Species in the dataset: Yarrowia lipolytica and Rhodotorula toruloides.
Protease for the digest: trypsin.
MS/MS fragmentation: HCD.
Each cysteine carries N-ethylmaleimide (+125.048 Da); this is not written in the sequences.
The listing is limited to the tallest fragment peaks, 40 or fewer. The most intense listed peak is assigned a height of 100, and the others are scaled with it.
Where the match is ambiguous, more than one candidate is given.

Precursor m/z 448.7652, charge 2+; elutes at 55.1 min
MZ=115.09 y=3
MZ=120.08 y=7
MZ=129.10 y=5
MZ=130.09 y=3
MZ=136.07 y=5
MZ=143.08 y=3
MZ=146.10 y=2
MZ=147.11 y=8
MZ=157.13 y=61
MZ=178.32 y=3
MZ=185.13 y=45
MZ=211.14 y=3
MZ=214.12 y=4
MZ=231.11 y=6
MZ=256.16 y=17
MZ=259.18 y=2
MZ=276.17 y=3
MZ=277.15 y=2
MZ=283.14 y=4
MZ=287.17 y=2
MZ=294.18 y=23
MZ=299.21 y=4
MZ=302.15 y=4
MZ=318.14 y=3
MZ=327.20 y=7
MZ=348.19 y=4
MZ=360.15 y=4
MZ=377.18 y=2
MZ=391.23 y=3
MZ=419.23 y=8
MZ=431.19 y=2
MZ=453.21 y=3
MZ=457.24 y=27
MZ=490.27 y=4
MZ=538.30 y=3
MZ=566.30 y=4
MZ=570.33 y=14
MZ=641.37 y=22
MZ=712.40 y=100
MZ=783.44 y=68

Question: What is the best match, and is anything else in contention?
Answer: LAAAIYFK
Certainty: 99%

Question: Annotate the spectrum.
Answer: int AA-CO (115.09); imm F (120.08); y1-H2O (129.10); y1-NH3 (130.09); imm Y (136.07); int AA (143.08); y1 (147.11); a2 (157.13); b2 (185.13); int AAA (214.12); b3 (256.16); y2-H2O (276.17); y2-NH3 (277.15); y2 (294.18); a4 (299.21); b4 (327.20); y6-NH3 2+ (348.19); int AAIY (419.23); y3 (457.24); y4 (570.33); y5 (641.37); y6 (712.40); y7 (783.44)